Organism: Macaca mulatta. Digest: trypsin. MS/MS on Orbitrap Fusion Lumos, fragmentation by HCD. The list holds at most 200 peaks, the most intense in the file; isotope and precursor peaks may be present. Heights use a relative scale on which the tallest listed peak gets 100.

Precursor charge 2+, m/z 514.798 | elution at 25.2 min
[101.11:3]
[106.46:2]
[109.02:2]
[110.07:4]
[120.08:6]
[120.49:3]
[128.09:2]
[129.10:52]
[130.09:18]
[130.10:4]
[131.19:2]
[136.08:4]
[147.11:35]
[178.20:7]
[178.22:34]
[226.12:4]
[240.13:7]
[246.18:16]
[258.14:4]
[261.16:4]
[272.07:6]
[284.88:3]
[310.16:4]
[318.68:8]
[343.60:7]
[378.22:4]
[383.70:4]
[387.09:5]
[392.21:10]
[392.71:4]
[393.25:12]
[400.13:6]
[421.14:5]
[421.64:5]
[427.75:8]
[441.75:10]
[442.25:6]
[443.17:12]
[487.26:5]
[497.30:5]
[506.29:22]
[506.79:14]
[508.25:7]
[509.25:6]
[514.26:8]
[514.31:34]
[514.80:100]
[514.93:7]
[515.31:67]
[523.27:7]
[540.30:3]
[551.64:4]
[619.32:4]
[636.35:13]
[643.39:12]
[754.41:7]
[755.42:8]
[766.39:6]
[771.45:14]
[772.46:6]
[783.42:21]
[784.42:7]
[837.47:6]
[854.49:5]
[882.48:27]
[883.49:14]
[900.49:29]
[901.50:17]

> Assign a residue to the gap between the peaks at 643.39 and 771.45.
The distance between the peaks is 128.06, which fits the residue mass of glutamine (Q), 128.06.

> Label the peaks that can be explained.
y1 147.11, y2 246.18, y3 393.25, y5 643.39, y6 771.45, y7 900.49, b2 258.14, b5 636.35, b5^2+ 318.68, b6 783.42, b6^2+ 392.21, b7 882.48, b7^2+ 441.75, y1-H2O 129.10, y1-NH3 130.09, b2-H2O 240.13, b5-NH3 619.32, b5-NH3^2+ 310.16, b6-NH3 766.39, b6-NH3^2+ 383.70, a1 101.11, a6 755.42, a7 854.49, parent-NH3^2+ 506.29, parent^2+ 514.80, internal LF 261.16, internal EQHL 508.25, imm H 110.07, imm F 120.08, y1-H2O 13C 130.10, b6^2+ 13C 392.71, b7^2+ 13C 442.25, parent-NH3^2+ 13C 506.79, y6 13C 772.46, b6 13C 784.42, b7 13C 883.49, y7 13C 901.50

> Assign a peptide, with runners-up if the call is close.
#1 KEQHLFVK, probability 0.99

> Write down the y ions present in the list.
y1, y2, y3, y5, y6 and y7.

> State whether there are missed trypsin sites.
The count is 1, after K1.

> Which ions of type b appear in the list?
b2, b5, b6 and b7.

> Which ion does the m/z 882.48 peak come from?
For m/z 882.48, the assignment is b7: the first 7 residues (KEQHLFV), charge 1+.